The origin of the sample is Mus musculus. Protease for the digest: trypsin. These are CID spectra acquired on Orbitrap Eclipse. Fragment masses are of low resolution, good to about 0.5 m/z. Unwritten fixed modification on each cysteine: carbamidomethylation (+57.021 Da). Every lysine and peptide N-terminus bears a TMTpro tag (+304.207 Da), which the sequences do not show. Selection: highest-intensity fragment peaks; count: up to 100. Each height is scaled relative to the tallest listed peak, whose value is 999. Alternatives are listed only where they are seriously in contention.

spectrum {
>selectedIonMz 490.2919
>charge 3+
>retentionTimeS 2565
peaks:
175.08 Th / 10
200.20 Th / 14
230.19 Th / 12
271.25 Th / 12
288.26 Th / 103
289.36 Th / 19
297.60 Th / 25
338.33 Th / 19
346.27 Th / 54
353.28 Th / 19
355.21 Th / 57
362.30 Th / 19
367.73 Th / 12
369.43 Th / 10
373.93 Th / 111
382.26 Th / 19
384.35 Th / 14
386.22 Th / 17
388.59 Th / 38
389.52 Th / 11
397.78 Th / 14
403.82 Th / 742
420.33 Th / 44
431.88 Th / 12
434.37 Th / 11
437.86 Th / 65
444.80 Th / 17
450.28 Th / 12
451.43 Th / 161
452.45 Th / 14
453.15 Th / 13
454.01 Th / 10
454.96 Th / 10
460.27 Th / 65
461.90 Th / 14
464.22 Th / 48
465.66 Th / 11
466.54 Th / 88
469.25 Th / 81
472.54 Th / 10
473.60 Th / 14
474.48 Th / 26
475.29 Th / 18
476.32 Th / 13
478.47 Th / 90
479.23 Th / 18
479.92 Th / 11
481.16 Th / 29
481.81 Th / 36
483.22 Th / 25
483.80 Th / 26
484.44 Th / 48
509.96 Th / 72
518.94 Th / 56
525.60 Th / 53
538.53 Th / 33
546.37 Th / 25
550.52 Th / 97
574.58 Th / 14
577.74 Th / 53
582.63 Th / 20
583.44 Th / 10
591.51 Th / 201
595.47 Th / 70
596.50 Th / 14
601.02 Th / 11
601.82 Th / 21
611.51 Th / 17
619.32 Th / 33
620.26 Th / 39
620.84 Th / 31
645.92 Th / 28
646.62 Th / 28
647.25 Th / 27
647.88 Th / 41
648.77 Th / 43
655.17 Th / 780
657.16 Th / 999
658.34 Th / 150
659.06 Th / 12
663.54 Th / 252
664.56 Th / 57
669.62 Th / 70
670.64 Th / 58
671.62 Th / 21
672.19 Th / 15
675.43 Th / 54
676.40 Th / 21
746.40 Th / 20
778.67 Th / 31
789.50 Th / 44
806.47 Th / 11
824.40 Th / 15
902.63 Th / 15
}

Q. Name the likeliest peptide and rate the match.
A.
  QIEAQGSK [98%]

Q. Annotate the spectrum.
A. 373.93 = b4++, 437.86 = b5++, 451.43 = y1+, 452.45 = y1+ isotope, 466.54 = b6++, 518.94 = y7++, 538.53 = y2+, 546.37 = b2+, 595.47 = y3+, 596.50 = y3+ isotope, 675.43 = b3+, 676.40 = b3+ isotope, 746.40 = b4+

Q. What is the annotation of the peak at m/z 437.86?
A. m/z 437.86 = b5++; the first 5 residues (QIEAQ), charge 2+.

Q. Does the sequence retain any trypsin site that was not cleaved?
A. None.

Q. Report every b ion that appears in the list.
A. b2, b3, b4, b5 and b6.